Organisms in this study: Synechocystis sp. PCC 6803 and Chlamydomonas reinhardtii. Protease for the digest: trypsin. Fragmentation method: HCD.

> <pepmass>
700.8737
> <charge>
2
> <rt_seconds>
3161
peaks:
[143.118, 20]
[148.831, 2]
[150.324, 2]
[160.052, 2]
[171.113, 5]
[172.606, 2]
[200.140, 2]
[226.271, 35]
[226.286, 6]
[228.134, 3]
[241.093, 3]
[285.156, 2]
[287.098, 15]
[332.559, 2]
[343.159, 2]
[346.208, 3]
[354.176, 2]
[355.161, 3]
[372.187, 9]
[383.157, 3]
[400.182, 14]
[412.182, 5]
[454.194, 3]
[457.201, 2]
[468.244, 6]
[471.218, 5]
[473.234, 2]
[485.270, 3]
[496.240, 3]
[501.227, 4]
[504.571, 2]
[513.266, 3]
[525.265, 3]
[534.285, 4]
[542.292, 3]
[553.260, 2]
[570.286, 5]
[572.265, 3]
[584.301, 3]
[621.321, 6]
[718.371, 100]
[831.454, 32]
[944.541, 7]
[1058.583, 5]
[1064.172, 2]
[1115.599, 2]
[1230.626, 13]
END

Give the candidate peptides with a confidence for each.
AVN(deam)GNIIPSSTGAAK
Confidence in the match: 0.98
Lower-ranked matches: none

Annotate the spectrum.
143.12 → a(2)
171.11 → b(2)
200.14 → y(2)-H2O
228.13 → internal NI
285.16 → internal GNI
287.10 → internal N(deam)GN
343.16 → b(4)
346.21 → y(4)
400.18 → internal N(deam)GNI
457.20 → b(5)
501.23 → internal PSSTGA
534.29 → y(6)
542.29 → a(6)
553.26 → b(6)-NH3
570.29 → b(6)
621.32 → y(7)
718.37 → y(8)
831.45 → y(9)
944.54 → y(10)
1058.58 → y(11)
1115.60 → y(12)
1230.63 → y(13)

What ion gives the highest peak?
Peak at m/z 718.371, assigned y(8): the last 8 residues (PSSTGAAK), charge 1+.